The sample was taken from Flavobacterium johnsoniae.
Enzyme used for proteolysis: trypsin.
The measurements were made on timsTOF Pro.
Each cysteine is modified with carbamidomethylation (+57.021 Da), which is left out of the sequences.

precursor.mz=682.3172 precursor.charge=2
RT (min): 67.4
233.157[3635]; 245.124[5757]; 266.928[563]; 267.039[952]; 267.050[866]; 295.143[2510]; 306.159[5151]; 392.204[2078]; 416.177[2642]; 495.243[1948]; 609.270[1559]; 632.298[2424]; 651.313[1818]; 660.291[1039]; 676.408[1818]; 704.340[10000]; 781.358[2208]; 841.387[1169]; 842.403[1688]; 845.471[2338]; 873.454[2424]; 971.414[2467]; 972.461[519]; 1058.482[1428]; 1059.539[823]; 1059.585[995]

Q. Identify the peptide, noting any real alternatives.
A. {"PFFMHPVSDMR": "99%"}

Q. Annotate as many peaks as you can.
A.
- 245.124: b2
- 295.143: y5-H2O++
- 306.159: y2
- 392.204: b3
- 416.177: internal FMH
- 632.298: a5
- 660.291: b5
- 704.340: y6
- 841.387: y7
- 1058.482: b9

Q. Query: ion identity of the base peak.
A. Ion: y6. m/z: 704.340. Corresponds to the last 6 residues (PVSDMR), charge 1+.

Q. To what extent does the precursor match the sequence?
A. Computed m/z 682.3179, giving -1.1 ppm error.

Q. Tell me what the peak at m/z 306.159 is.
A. Peak at m/z 306.159, assigned y2: the last 2 residues (MR), charge 1+.

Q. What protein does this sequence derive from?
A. Flavonol synthase (BKM63_18110, A0A1J7CGV8), residues 269 to 279 (other genes whose proteins hold it: 1).